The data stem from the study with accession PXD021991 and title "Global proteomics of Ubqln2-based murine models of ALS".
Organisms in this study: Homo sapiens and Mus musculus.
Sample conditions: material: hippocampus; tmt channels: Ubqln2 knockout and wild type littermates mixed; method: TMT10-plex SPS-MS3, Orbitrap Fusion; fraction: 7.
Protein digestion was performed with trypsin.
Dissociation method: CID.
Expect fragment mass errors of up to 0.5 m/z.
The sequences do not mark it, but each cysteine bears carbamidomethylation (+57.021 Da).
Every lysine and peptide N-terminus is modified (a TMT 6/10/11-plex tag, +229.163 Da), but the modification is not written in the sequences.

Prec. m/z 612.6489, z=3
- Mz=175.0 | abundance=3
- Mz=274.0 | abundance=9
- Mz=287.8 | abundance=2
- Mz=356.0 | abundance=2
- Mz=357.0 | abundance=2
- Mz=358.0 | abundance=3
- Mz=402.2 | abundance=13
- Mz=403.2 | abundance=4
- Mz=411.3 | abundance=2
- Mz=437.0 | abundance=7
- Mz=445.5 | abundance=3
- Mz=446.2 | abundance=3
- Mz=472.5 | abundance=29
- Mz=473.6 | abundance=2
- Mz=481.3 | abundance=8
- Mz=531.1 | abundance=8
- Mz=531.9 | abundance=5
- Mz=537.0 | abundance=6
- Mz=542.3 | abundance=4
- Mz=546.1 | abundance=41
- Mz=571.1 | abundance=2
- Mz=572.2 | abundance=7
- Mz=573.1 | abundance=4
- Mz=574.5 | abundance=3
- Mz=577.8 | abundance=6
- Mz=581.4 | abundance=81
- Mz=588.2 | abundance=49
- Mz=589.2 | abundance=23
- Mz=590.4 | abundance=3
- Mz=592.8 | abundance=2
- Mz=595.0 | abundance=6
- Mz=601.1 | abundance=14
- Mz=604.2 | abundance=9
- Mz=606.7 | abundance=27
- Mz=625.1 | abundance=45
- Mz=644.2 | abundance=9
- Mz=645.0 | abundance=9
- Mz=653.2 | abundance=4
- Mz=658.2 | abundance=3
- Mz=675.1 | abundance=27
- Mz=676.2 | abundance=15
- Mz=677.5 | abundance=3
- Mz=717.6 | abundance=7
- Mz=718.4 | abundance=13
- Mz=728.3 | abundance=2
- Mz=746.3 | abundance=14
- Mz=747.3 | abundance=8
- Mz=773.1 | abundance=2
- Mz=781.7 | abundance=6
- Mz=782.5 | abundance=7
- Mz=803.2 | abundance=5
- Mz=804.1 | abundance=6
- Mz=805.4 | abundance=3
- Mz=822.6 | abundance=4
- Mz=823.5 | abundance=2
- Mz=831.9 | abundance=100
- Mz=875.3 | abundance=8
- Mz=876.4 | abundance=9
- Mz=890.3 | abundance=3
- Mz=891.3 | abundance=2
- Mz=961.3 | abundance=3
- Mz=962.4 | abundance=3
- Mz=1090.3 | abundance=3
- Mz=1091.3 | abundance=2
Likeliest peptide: TASVSGASAEASGEQVR
Estimated confidence: 99%
PTMs: only the fixed ones; Mass error: +1.4 ppm; Protein's organism: Mus musculus
Explained peaks: 175.0 is y1; 274.0 is y2; 531.1 is y4; 675.1 is y6; 746.3 is y7; 875.3 is y8; 890.3 is b8; 961.3 is b9; 481.3 is b9++; 546.1 is b10++; 653.2 is b13++; 831.9 is b16++; 571.1 is y5-NH3; 644.2 is b13-H2O++; 402.2 is y3 or b2; 581.4 is b11++ or y12++; 588.2 is y5 or b4; 625.1 is y13++ or b12++; 606.7 is parent-H2O+++; 676.2 is y6 13C; 747.3 is y7 13C; 891.3 is b8 13C; 962.4 is b9 13C